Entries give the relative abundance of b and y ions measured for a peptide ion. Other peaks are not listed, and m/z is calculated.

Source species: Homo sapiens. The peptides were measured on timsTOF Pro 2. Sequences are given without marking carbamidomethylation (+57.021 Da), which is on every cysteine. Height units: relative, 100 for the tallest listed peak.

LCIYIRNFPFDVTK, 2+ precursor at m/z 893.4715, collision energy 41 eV
    550.269=100 [b4]
    663.353=91 [b5]
    347.229=86 [y3]
    967.488=85 [y8]
    462.256=75 [y4]
    706.377=69 [y6]
    1399.737=62 [y11]
    1324.687=55 [b10]
    1538.782=47 [b12]
    1080.566=27 [b8]

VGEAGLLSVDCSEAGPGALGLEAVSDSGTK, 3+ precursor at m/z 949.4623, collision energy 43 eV
    1063.527=100 [y11]
    594.273=55 [y6]
    893.421=54 [y9]
    640.366=43 [b7]
    701.365=41 [y15^2]
    765.394=39 [y17^2]
    1006.505=36 [y10]
    693.341=34 [y7]
    1010.960=34 [y21^2]
    1176.611=34 [y12]
    527.282=27 [b6]
    826.467=26 [b9]
    532.267=25 [y11^2]
    588.809=25 [y12^2]
    507.241=24 [y5]
    1060.494=24 [y22^2]
    727.398=23 [b8]
    729.875=22 [y16^2]
    941.494=21 [b10]
    1247.648=21 [y13]
    624.328=20 [y13^2]
    286.140=20 [b3]
    254.124=19 [y5^2]
    1104.010=17 [y23^2]
    1388.636=17 [b14]
    392.214=16 [y4]
    1401.722=16 [y15]
    1317.599=14 [b13]
    764.378=14 [y8]
    1101.525=14 [b11]
    414.198=13 [b5]
    1458.743=13 [y16]
    305.182=12 [y3]
    1188.557=5 [b12]
    1445.658=4 [b15]
    1599.732=4 [b17]
    1670.769=3 [b18]
    1529.781=2 [y17]

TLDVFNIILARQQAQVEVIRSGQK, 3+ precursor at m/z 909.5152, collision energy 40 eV
    628.872=100 [b11^2]
    1149.656=96 [y20^2]
    787.478=89 [y7]
    508.298=82 [y9^2]
    1076.610=79 [b19^2]
    849.474=73 [y15^2]
    1256.703=71 [y22^2]
    690.346=69 [b6]
    330.166=67 [b3]
    906.016=65 [y16^2]
    419.225=62 [y4]
    1076.121=62 [y19^2]
    1199.190=61 [y21^2]
    906.012=60 [b16^2]
    429.234=59 [b4]
    916.521=57 [y8]
    803.430=53 [b7]
    575.326=45 [y5]
    856.478=43 [b15^2]
    1143.648=43 [y10]
    962.558=43 [y17^2]
    1100.635=37 [b10]
    1256.736=33 [b11]
    916.514=19 [b8]
    576.303=18 [b5]

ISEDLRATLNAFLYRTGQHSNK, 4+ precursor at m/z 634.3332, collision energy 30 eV
    675.849=100 [y11^2]
    443.735=94 [b8^2]
    768.389=86 [y13^2]
    348.188=84 [y3]
    500.277=67 [b9^2]
    464.241=55 [y8^2]
    557.299=55 [b10^2]
    711.368=54 [y12^2]
    714.378=53 [b6]
    882.476=53 [b15^2]
    545.773=51 [y9^2]
    1113.590=48 [b10]
    886.463=43 [b8]
    785.415=41 [b7]
    1203.623=40 [y10]
    999.547=25 [b9]
    602.315=14 [y10^2]
    1090.539=6 [y9]

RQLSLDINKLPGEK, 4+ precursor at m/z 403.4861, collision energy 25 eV
    543.314=100 [y5]
    398.251=89 [b3]
    430.230=77 [y4]
    243.145=62 [b4^2]
    333.177=57 [y3]
    485.283=56 [b4]
    940.521=55 [b8]
    607.343=43 [y11^2]

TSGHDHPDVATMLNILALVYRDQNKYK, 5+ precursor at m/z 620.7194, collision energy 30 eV
    699.380=100 [y11^2]
    607.320=88 [y9^2]
    663.862=78 [y10^2]
    473.704=73 [b9^2]
    681.809=71 [b13^2]
    738.830=71 [b14^2]
    869.486=64 [y14^2]
    557.786=57 [y8^2]
    559.747=55 [b11^2]
    509.223=54 [b10^2]
    795.372=54 [b15^2]
    625.267=53 [b12^2]
    851.914=46 [b16^2]
    755.922=45 [y12^2]
    310.176=39 [y2]
    1017.438=36 [b10]
    1077.591=34 [y18^2]
    552.314=34 [y4]
    1118.486=32 [b11]
    635.253=31 [b6]
    847.333=22 [b8]
    946.401=21 [b9]
    1274.634=4 [b23^2]

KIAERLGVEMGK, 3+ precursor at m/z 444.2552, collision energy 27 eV
    545.290=100 [y10^2]
    299.687=68 [b5^2]
    601.832=56 [y11^2]
    445.250=51 [y8^2]
    498.795=49 [b9^2]
    384.740=40 [b7^2]
    733.391=39 [y7]
    509.771=39 [y9^2]
    335.175=38 [y3]
    563.286=36 [y5]
    464.217=35 [y4]
    1018.535=35 [y9]
    711.451=30 [b6]
    598.367=30 [b5]
    996.584=21 [b9]
    867.541=13 [b8]
    1089.572=12 [y10]

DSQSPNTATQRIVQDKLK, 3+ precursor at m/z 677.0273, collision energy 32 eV
    806.462=100 [y14^2]
    418.157=87 [b4]
    650.391=65 [y11^2]
    593.776=55 [b11^2]
    614.872=49 [y10^2]
    757.936=44 [y13^2]
    801.337=42 [b8]
    914.008=40 [y16^2]
    849.979=40 [y15^2]

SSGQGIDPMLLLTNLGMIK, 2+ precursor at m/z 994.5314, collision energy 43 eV
    645.284=100 [b7]
    530.257=61 [b6]
    561.343=61 [y5]
    1343.779=59 [y12]
    1212.629=57 [b12]
    417.173=49 [b5]
    360.151=48 [b4]
    391.237=46 [y3]
    260.197=44 [y2]
    1099.545=44 [b11]
    986.461=44 [b10]
    889.518=39 [y8]
    1115.686=33 [y10]
    1002.602=32 [y9]
    776.433=27 [y7]
    1458.806=27 [y13]
    675.386=16 [y6]
    873.377=16 [b9]
    448.259=11 [y4]
    742.337=4 [b8]